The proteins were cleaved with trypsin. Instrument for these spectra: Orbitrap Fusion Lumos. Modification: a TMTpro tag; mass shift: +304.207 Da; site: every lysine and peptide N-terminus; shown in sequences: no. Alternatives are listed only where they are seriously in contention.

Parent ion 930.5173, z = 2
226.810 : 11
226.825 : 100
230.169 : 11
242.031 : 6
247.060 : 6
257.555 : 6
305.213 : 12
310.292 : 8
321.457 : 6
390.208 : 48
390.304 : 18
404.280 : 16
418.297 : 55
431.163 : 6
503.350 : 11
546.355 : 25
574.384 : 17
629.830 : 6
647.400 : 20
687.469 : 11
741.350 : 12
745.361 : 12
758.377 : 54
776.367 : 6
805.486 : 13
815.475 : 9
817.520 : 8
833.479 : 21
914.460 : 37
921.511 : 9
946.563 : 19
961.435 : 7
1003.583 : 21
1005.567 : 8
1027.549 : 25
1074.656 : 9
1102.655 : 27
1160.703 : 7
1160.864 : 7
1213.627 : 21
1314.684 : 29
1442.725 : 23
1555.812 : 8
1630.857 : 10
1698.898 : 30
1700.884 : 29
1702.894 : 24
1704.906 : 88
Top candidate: LQTWIGVPGVDQSR
Conf.: 0.99
Monoisotopic mass: 1859.0226 Da; Mass error: -1.4 ppm; Backbone bonds with an ion: 8 of 13; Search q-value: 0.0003; Precursor neutral mass: 1859.020 Da; Order taken from the database: P8-D11, Q12-R14
Labelled peaks: tag ion at 305.213, y(3) at 390.208, a(1) at 390.304, b(1) at 418.297, b(2) at 546.355, b(3) at 647.400, y(7)-NH3 at 741.350, y(7) at 758.377, a(4) at 805.486, b(4)-H2O at 815.475, b(4) at 833.479, y(9) at 914.460, precursor-H2O^2 at 921.511, b(5) at 946.563, b(6) at 1003.583, y(10) at 1027.549, a(7) at 1074.656, b(7) at 1102.655, y(11) at 1213.627, y(12) at 1314.684, y(13) at 1442.725